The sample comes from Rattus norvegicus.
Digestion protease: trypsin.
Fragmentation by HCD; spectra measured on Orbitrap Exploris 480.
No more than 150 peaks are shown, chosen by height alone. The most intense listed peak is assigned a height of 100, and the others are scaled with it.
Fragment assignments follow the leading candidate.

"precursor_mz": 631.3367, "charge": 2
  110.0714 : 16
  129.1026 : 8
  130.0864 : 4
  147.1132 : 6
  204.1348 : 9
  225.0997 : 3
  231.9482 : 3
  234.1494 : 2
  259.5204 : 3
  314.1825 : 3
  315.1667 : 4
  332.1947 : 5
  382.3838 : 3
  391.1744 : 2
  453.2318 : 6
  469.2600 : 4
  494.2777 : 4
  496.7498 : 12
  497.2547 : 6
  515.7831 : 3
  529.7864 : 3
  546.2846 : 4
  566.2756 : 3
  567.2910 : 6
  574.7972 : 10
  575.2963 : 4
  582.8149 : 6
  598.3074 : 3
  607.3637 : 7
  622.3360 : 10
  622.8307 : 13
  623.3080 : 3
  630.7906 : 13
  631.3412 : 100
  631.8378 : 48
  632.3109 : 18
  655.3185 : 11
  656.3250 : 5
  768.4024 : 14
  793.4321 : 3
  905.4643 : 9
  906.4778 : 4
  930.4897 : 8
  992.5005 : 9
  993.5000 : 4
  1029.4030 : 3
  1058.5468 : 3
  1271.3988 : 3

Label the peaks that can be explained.
- Imm-H, 110.0714
- y1-H2O, 129.1026
- y1-NH3, 130.0864
- y1, 147.1132
- y2, 204.1348
- internal-SH, 225.0997
- y3-H2O, 314.1825
- y3-NH3, 315.1667
- y3, 332.1947
- y8^2+, 453.2318
- y4, 469.2600
- b5, 494.2777
- y9^2+, 496.7498
- y9^2+ iso1, 497.2547
- y10^2+, 546.2846
- y11-NH3^2+, 566.2756
- y11^2+, 574.7972
- y11^2+ iso1, 575.2963
- y5, 598.3074
- b6, 607.3637
- parent-H2O^2+, 622.3360
- parent-NH3^2+, 622.8307
- parent^2+, 631.3412
- parent^2+ iso1, 631.8378
- y6, 655.3185
- y6 iso1, 656.3250
- y7, 768.4024
- b8, 793.4321
- y8, 905.4643
- b9, 930.4897
- y9, 992.5005
- y9 iso1, 993.5000
- b10, 1058.5468

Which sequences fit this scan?
LGVSHLGEHQGK, probability 0.99

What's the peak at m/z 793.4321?
m/z 793.4321 corresponds to b8, i.e. the first 8 residues (LGVSHLGE), charge 1+.